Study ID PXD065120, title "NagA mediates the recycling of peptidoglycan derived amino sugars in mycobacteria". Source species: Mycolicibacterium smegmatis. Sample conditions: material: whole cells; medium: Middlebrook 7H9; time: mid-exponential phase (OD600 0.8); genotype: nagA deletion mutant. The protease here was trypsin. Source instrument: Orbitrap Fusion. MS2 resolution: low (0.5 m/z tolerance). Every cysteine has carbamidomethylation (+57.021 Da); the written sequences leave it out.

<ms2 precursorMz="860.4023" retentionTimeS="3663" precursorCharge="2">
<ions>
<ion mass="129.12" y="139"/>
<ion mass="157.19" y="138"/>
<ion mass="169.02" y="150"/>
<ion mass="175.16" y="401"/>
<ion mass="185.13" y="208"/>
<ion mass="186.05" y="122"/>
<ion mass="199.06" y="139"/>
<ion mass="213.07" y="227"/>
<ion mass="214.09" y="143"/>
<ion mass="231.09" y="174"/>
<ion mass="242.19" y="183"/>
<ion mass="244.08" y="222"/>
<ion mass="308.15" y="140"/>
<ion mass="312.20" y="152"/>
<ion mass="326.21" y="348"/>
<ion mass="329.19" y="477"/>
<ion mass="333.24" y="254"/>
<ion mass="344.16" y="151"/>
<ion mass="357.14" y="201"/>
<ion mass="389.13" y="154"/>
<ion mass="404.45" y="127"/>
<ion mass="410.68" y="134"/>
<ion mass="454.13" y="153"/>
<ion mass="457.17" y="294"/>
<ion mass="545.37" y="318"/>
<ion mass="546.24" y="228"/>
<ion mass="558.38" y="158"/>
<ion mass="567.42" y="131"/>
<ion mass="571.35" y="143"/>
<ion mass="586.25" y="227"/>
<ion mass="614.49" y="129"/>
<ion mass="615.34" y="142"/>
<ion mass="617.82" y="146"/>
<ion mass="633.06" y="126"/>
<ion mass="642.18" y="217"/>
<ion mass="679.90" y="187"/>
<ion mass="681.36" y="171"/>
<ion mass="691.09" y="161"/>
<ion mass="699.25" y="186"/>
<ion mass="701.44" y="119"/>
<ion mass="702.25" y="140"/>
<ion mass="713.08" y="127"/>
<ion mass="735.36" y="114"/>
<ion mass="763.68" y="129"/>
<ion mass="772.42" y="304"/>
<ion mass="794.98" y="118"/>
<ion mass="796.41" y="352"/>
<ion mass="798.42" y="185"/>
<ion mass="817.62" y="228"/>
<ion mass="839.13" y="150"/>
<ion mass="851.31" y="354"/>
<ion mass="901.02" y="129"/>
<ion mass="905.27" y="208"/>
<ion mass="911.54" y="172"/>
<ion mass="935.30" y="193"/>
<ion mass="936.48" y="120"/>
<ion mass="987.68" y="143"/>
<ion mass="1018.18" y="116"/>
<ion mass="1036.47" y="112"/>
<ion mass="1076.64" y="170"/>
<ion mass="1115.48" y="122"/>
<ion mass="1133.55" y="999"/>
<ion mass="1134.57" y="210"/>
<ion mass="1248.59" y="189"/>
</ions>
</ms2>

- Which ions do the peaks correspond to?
  y1 +R 175.16, y3 +PG 329.19, y4 +Q 457.17, y5 +E 586.25, y6 +W 772.42, y8 +TY 1036.47, y9 +P 1133.55, y9^2+ 567.42, y10 +D 1248.59, b2 +ET 231.09, b3 +I 344.16, y1-H2O 157.19, y3-NH3 312.20, b2-H2O 213.07, b3-H2O 326.21, prec-H2O^2+ 851.31

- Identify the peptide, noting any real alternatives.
  ETIQDPTYWEQPGR [near certain]

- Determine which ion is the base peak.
  It is y9 at m/z 1133.55: the last 9 residues (PTYWEQPGR), charge 1+.